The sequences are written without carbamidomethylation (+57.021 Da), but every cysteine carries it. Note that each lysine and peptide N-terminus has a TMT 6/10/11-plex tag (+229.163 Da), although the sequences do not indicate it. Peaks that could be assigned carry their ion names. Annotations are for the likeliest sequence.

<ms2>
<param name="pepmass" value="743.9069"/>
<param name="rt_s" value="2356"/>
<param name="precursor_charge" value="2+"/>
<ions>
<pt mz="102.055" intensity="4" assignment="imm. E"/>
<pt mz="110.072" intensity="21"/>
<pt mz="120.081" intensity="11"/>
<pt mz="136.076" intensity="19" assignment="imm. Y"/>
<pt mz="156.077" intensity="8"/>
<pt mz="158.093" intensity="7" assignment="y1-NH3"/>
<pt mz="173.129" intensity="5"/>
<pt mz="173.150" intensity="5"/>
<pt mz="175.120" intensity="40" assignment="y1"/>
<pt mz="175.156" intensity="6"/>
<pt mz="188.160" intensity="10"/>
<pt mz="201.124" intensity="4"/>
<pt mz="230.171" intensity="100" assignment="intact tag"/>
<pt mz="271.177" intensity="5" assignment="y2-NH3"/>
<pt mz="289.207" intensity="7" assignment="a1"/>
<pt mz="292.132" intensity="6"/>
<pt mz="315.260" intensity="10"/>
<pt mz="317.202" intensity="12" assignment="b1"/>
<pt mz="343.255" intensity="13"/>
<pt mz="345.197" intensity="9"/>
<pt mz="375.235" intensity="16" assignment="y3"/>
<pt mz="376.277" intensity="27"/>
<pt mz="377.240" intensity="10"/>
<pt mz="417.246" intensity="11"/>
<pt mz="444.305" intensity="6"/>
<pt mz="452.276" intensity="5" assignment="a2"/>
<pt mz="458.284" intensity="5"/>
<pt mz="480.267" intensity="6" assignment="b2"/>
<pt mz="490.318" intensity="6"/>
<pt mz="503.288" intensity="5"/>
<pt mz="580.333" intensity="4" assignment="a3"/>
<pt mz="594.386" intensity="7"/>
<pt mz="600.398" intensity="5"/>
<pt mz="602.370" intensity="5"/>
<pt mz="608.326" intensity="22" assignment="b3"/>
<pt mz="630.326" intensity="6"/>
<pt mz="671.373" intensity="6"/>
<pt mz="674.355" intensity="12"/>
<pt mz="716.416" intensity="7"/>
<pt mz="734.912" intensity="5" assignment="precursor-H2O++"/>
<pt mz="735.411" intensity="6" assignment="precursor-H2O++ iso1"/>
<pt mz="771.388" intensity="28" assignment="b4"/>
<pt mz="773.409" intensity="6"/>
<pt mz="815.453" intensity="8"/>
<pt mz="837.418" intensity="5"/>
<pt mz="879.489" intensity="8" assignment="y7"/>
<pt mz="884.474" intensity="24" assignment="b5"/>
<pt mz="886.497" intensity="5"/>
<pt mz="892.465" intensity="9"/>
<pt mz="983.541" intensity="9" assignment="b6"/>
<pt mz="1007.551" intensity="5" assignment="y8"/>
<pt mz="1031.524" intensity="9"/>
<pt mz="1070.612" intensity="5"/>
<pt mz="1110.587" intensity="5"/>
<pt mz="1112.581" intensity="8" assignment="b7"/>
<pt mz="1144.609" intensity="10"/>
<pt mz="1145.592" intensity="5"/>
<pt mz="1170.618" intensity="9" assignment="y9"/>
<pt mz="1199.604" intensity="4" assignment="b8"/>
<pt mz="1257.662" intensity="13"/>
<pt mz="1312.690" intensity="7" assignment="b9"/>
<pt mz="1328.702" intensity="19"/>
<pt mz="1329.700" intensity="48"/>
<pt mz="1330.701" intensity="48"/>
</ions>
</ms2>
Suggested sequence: SYQYLVESIR
Reliability: 90%
Modified residues: only the fixed ones
Molecular formula: C65[13C]4H108N15[15N]O20
Calculated monoisotopic mass: 1485.8030 Da
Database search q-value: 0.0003
Species: Homo sapiens
Observed mass: 1485.799 Da

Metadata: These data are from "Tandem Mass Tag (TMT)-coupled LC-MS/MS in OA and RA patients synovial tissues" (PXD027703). The sample was prepared from Homo sapiens. Experimental condition: run type: fraction series; material: synovial tissue; mixed groups: rheumatoid arthritis pools and osteoarthritis pools; extract: high pH reversed-phase peptide fraction. Digestion protease: trypsin. Instrument and fragmentation method: Q Exactive, HCD.